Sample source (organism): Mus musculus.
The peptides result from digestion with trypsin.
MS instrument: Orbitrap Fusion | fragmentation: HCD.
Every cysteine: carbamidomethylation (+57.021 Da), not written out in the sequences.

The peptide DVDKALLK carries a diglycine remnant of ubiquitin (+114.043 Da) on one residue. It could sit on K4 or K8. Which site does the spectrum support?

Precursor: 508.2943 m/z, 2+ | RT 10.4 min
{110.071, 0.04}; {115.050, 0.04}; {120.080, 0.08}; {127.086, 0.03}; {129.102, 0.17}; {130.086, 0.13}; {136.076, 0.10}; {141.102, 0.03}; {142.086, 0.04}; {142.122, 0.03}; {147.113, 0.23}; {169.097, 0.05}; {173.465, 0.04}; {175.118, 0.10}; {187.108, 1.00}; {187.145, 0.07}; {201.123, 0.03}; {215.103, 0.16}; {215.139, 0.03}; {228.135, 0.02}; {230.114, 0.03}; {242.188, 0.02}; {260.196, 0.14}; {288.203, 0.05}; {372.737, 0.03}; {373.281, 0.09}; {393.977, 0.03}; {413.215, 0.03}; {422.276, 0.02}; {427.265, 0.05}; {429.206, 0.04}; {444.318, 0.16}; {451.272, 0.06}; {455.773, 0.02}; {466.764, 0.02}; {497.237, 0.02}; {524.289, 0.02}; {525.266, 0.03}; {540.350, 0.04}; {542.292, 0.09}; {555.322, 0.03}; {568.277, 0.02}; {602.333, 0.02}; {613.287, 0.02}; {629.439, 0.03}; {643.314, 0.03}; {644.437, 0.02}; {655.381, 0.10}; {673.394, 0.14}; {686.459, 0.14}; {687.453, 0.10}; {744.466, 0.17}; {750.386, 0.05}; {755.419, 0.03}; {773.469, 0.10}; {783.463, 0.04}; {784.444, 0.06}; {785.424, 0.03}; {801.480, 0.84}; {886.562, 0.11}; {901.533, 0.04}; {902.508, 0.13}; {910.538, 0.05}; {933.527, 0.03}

Placement on K4 fits y1 at 147.113, y2 at 260.196 and y4 at 444.318; placement on K8 does not. Modification site K4, peptide DVDK(+114.04)ALLK.

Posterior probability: 99%
Peak assignments: {"y1": 147.113, "y2": 260.196, "y3": 373.281, "y4": 444.318, "y5": 686.459, "y6": 801.480, "b2": 215.103, "b5": 643.314, "y1-H2O": 129.102, "y1-NH3": 130.086, "y2-H2O": 242.188, "y6-H2O": 783.463, "y6-NH3": 784.444, "a2": 187.108, "internal K(+114.04)AL": 427.265, "internal DK(+114.04)A": 429.206, "internal K(+114.04)ALL": 540.350, "internal DK(+114.04)AL": 542.292}